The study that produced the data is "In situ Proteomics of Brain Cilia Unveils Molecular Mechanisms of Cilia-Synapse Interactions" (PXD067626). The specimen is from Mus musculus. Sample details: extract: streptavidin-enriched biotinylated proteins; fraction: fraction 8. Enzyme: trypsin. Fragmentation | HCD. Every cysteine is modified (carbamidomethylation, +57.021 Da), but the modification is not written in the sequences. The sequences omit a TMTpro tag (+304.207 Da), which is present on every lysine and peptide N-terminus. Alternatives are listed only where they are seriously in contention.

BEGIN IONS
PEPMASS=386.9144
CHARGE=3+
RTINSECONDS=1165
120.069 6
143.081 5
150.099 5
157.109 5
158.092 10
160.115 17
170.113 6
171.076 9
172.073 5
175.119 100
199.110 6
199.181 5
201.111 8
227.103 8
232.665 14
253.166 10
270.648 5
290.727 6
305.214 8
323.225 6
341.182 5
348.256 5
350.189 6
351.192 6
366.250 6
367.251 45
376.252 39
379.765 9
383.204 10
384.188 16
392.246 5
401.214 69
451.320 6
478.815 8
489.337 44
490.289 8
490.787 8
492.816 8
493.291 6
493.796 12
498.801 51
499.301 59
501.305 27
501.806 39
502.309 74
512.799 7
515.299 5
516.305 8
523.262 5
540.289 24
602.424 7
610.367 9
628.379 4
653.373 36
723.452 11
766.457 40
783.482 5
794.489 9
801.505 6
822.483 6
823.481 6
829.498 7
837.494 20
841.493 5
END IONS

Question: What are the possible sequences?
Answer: ALLRPER
Chance of being right: 0.95

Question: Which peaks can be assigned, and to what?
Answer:
175.119	y1
401.214	y3
201.111	y3++
783.482	y6
392.246	y6++
376.252	b1
489.337	b2
602.424	b3
379.765	b4++
492.816	b6++
157.109	y1-H2O
158.092	y1-NH3
383.204	y3-H2O
384.188	y3-NH3
540.289	y4-NH3
270.648	y4-NH3++
653.373	y5-NH3
766.457	y6-NH3
348.256	a1
199.110	int. PE-CO
227.103	int. PE
305.214	tag ion

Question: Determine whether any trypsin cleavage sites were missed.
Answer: The peptide contains none.

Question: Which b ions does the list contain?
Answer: b1, b2, b3, b4 and b6.